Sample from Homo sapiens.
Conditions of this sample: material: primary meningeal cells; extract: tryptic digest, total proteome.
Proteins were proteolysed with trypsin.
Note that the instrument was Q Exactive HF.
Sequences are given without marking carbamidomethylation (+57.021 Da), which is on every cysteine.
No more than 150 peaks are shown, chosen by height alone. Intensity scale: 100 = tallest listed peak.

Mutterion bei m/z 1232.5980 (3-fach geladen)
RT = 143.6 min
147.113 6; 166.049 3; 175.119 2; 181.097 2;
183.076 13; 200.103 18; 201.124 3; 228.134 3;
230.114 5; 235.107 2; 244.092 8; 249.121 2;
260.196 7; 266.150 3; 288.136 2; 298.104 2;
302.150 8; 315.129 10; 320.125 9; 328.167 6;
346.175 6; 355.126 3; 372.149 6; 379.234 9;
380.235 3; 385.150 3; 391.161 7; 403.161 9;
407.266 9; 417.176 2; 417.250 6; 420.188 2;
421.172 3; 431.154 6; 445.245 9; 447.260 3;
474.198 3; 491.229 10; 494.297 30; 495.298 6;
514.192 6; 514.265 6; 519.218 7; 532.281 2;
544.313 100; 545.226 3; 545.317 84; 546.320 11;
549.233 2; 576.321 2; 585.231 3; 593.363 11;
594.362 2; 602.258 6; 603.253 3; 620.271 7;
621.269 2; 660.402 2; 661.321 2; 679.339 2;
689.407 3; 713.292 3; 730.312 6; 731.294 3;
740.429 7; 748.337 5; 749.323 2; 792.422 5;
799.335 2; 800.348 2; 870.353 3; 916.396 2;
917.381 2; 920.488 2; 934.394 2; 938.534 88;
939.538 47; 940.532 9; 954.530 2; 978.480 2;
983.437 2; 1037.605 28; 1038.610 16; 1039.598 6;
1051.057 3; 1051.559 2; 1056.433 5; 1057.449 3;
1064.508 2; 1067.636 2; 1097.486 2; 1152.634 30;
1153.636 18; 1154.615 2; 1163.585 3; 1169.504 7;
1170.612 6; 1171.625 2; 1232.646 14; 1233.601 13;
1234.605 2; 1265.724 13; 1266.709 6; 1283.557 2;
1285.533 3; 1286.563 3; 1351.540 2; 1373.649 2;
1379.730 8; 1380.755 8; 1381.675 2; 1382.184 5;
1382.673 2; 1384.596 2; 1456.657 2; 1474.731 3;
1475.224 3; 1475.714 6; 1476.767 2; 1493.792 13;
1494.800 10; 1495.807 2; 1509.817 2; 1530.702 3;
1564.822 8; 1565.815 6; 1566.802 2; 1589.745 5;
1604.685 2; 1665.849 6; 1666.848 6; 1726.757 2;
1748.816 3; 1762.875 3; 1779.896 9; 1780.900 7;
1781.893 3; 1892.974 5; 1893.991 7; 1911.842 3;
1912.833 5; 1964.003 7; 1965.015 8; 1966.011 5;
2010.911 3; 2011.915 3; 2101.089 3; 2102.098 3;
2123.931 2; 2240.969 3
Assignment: AQDGFTQWCEQMLHALNTANNLDVPTFVSFLK (99%)
Theoretical neutral mass: 3694.7548 Da | Share of listed intensity explained: 54% | Cleavages seen: 25 of 31 | Protein's organism: Homo sapiens | Neutral mass: 3694.772 Da | Residues whose order the peaks leave open: A1-Q2, C9-Q11, M12-L13, H14-A15, P25-T26
What each peak is: 147.113 y1 +K, 260.196 y2 +L, 407.266 y3 +F, 494.297 y4 +S, 593.363 y5 +V, 740.429 y6 +F, 938.534 y8 +PT, 1037.605 y9 +V, 1152.634 y10 +D, 1265.724 y11 +L, 1379.730 y12 +N, 1493.792 y13 +N, 1564.822 y14 +A, 1665.849 y15 +T, 1779.896 y16 +N, 1892.974 y17 +L, 2101.089 y19 +HA, 1051.057 y19(2+), 1381.675 y24(2+), 1474.731 y25(2+) +W, 1748.816 y30(2+), 200.103 b2 +AQ, 315.129 b3 +D, 372.149 b4 +G, 519.218 b5 +F, 620.271 b6 +T, 748.337 b7 +Q, 934.394 b8 +W, 1351.540 b11 +CEQ, 1476.767 y13-17, 1762.875 y16-17, 183.076 b2-17, 298.104 b3-17, 355.126 b4-17, 602.258 b6-18, 730.312 b7-18, 731.294 b7-17, 916.396 b8-18, 917.381 b8-17, 228.134 int. LN, 230.114 int. TQ, 235.107 int. SF, 244.092 int. QD, 249.121 int. FT, 320.125 int. DGF, 328.167 int. PTF-18, 346.175 int. PTF, 421.172 int. DGFT, 445.245 int. VPTF, 447.260 int. VSFL, 679.339 int. PTFVSF, 495.298 y4+i, 594.362 y5+i, 621.269 b6+i, 939.538 y8+i, 1038.610 y9+i, 1051.559 y19(2+)+i, 1153.636 y10+i, 1382.184 y24(2+)+i, 1475.224 y25(2+)+i, 1475.714 y25(2+)+2i, 1494.800 y13+i, 1495.807 y13+2i, 1565.815 y14+i, 1666.848 y15+i, 1780.900 y16+i, 1781.893 y16+2i, 1893.991 y17+i, 2102.098 y19+i